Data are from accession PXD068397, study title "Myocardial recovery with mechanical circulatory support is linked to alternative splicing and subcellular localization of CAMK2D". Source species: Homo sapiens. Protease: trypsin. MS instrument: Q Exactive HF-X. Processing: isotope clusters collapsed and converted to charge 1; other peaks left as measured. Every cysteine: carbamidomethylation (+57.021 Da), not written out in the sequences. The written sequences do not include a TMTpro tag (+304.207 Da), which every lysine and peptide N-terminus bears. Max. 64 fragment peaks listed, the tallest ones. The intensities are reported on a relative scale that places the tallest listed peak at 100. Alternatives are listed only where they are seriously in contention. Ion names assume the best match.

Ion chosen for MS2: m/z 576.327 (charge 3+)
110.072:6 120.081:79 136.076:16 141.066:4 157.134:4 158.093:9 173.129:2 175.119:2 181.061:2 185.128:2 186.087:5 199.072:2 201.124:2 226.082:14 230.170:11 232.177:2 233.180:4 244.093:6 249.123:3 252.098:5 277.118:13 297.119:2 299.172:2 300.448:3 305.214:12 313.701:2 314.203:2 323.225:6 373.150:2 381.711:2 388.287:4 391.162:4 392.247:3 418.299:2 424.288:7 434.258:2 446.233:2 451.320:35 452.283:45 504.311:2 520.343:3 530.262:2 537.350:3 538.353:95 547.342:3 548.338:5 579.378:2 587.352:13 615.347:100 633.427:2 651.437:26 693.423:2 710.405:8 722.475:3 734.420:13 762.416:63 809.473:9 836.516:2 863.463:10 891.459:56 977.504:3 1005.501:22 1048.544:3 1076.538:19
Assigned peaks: y1 = 451.32, y2 = 538.35, y3 = 651.44, y4 = 722.48, y5 = 836.52, b1 = 452.28, b2 = 615.35, b3 = 762.42, b4 = 891.46, b5 = 1005.50, b6 = 1076.54, y2-H2O = 520.34, y3-H2O = 633.43, a1 = 424.29, a2 = 587.35, a3 = 734.42, a4 = 863.46, a5 = 977.50, a6 = 1048.54, internal AL-CO = 157.13, internal NA-CO = 158.09, internal LS-CO = 173.13, internal AL = 185.13, internal NA = 186.09, internal LS = 201.12, internal EN-H2O = 226.08, internal EN = 244.09, internal FE-CO = 249.12, internal FE = 277.12, internal NAL = 299.17, internal FEN-H2O = 373.15, internal FEN = 391.16, imm. F = 120.08, imm. Y = 136.08, tag ion = 305.21
Candidate: FYFENALSK, probability 99%
Monoisotopic mass: 1725.9587 Da
Source protein: Calcium/calmodulin-dependent protein kinase type II subunit delta (CAMK2D, Q13557)
Position in protein: 397-405
Species: Homo sapiens